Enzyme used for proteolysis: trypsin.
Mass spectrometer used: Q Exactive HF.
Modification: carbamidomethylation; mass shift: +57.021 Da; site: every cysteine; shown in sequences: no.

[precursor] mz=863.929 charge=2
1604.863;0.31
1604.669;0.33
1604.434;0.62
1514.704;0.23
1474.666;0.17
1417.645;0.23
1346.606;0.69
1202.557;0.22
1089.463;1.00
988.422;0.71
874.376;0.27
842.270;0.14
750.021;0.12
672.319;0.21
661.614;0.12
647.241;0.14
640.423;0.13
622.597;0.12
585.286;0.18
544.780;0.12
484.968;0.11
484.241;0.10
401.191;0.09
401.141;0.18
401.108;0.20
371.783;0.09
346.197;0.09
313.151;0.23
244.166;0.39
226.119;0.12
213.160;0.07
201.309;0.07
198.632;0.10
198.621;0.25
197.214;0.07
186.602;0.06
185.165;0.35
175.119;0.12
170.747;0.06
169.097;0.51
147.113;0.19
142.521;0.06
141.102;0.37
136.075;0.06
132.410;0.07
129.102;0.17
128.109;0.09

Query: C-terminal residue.
It is lysine (K).

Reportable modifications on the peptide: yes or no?
No reportable modification.

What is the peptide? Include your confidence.
LVPAGSLTNSDSTSSYK (confident, 99%)

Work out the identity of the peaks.
147.113: y1+; 484.241: y4+; 585.286: y5+; 672.319: y6+; 874.376: y8+; 988.422: y9+; 1089.463: y10+; 1202.557: y11+; 1346.606: y13+; 1417.645: y14+; 1514.704: y15+; 213.160: b2+; 129.102: y1-H2O+; 185.165: a2+; 141.102: internal-PA-CO; 169.097: internal-PA; 226.119: internal-PAG; 313.151: internal-PAGS; 136.075: imm. Y

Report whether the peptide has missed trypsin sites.
The peptide contains none.

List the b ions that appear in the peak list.
b2.